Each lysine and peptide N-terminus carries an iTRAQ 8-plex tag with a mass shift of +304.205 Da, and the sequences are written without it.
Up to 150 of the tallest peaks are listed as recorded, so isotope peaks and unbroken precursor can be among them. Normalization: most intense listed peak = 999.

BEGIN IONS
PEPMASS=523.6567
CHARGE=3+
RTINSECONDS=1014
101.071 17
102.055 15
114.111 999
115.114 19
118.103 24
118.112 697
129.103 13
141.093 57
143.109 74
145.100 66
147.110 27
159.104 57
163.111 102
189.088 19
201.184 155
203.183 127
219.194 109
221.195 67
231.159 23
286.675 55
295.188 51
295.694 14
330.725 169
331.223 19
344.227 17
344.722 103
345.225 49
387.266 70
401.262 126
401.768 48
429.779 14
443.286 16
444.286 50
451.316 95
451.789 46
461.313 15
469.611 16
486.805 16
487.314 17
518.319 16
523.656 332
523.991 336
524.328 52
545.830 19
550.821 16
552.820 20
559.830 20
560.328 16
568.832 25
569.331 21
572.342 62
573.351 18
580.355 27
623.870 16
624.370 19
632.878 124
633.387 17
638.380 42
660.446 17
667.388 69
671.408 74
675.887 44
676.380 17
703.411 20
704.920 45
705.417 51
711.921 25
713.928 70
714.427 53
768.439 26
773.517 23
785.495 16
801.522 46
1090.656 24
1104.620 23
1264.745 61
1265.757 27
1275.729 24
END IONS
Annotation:
114.111 → reporter
118.112 → reporter
523.991 → precursor+++ isotope
523.656 → precursor+++
401.262 → b4++
344.722 → b3++
451.316 → y1+
671.408 → b3-NH3+
667.388 → y3+
572.342 → b2-NH3+
286.675 → b2-NH3++
524.328 → precursor+++ 2nd isotope
295.188 → b2++
345.225 → b3++ isotope
401.768 → b4++ isotope
451.789 → b5++
801.522 → b4+
580.355 → y2+
768.439 → y4+
118.103 → reporter
231.159 → b1++
559.830 → b7++
115.114 → reporter
545.830 → y7-H2O++
573.351 → b2-NH3+ isotope
101.071 → immonium Q
660.446 → a3+
560.328 → b7++ isotope
550.821 → b7-H2O++
102.055 → immonium E
461.313 → b1+
Likeliest peptide: RQVLTSEK
Estimated confidence: 0.99
Other candidates: none found
Modifications: only the fixed ones; Calculated mass: 1567.9507 Da; Error: -1.6 ppm; Intensity explained: 62%; Residues the ladder does not order: none

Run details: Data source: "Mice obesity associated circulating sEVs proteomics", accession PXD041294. The study asks how obesity changes the protein cargo of circulating small extracellular vesicles (sEVs) and how this affects breast cancer. Plasma sEVs from C57BL/6 mice fed a high fat diet or a matched control diet (4 female and 4 male each) were profiled by iTRAQ 8-plex quantitative proteomics, with all groups pooled into one labelled mixture. Protease for the digest: trypsin. Which instrument? Q Exactive.